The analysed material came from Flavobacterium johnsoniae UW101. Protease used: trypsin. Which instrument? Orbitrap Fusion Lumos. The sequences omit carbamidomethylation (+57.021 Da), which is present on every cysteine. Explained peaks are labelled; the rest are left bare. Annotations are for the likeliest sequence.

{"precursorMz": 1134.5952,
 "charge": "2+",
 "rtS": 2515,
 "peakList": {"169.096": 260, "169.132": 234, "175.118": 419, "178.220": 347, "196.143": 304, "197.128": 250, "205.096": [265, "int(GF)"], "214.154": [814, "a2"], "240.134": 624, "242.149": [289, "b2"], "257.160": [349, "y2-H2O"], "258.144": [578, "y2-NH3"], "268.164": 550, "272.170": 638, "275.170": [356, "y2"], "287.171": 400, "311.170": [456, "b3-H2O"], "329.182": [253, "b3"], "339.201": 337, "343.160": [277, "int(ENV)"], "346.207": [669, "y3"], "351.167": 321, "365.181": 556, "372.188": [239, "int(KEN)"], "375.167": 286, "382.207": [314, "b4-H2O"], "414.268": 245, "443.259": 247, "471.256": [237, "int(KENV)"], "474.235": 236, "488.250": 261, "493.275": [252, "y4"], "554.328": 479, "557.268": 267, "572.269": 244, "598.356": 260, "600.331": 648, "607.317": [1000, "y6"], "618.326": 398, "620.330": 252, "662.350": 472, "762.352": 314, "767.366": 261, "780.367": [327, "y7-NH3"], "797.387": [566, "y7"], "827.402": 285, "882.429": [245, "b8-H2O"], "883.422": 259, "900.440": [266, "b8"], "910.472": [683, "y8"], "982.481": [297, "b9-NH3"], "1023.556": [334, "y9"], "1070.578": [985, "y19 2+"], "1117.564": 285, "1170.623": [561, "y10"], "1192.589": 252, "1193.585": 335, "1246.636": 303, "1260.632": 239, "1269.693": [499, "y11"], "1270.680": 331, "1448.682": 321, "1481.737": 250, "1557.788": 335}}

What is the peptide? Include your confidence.
QISAEKENVVFLLW[Trp->Kynurenin]GGFAQK - good

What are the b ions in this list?
b2, b3 and b8.

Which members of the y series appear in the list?
y2, y3, y4, y6, y7, y8, y9, y10, y11 and y19.